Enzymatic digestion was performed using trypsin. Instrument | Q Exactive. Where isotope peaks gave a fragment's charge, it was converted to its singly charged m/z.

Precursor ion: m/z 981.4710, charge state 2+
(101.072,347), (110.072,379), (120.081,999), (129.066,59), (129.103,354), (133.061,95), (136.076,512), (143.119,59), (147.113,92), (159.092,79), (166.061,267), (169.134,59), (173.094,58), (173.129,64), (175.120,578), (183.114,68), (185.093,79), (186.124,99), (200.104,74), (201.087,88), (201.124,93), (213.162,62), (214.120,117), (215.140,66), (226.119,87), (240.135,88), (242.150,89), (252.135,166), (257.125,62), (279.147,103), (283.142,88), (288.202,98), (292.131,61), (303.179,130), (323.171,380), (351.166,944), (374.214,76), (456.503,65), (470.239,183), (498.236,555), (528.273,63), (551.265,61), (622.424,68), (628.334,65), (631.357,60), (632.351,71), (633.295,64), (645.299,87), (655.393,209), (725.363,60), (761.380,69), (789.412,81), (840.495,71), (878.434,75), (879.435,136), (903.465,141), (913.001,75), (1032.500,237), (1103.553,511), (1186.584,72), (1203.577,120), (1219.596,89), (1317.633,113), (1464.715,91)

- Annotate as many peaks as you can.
  175.120 is y1 +R, 303.179 is y2 +Q, 374.214 is y3 +A, 631.357 is y6 +GSL, 789.412 is y8 +SA, 903.465 is y9 +N, 1032.500 is y10 +E, 1103.553 is y11 +A, 1317.633 is y13 +DV, 1464.715 is y14 +F, 351.166 is b4, 498.236 is b5 +F, 645.299 is b6 +F, 252.135 is a3, 323.171 is a4, 470.239 is a5, 129.066 is internal-AG, 173.094 is internal-AE-28, 173.129 is internal-SL-28, 183.114 is internal-SL-18, 200.104 is internal-AQ, 201.087 is internal-AE, 201.124 is internal-SL, 240.135 is internal-PAA, 101.072 is imm Q, 120.081 is imm F

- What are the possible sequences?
  (pyro)-QPAAFFDVAENSAGSLAQR
Certainty: firm